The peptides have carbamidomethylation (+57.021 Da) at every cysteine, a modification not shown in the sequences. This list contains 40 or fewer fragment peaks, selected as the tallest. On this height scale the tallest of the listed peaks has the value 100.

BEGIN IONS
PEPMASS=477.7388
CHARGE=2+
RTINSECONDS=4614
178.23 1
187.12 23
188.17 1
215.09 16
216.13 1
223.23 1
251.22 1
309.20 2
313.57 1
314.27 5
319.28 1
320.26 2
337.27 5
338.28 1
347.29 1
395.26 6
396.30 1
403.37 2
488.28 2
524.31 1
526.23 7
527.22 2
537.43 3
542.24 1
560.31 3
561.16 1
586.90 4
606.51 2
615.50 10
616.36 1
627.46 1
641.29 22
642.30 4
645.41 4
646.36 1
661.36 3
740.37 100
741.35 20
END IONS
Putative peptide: TIVDMGYR (almost certain, 99%)
Chemical formula: C41H67N11O13S
Matched intensity: 79%
Stretches of unproven order: T1-I2, G6-R8
Marked peaks:
ion	m/z
y3	395.26
y4	526.23
y5	641.29
y6	740.37
b2	215.09
b3	314.27
b5	560.31
a2	187.12
y3 isotope	396.30
y4 isotope	527.22
b5 isotope	561.16
y5 isotope	642.30
y6 isotope	741.35

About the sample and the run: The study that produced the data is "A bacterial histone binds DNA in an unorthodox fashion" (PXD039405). The sample: organism: Bdellovibrio bacteriovorus; material: cells; extract: sucrose gradient top fraction (soluble cytosolic proteins); method: LTQ Orbitrap Velos, CID, 120 min stepped gradient. Protein cleavage by trypsin. Fragmentation: CID. Fragments were measured at unit resolution, so match them within 0.5 m/z.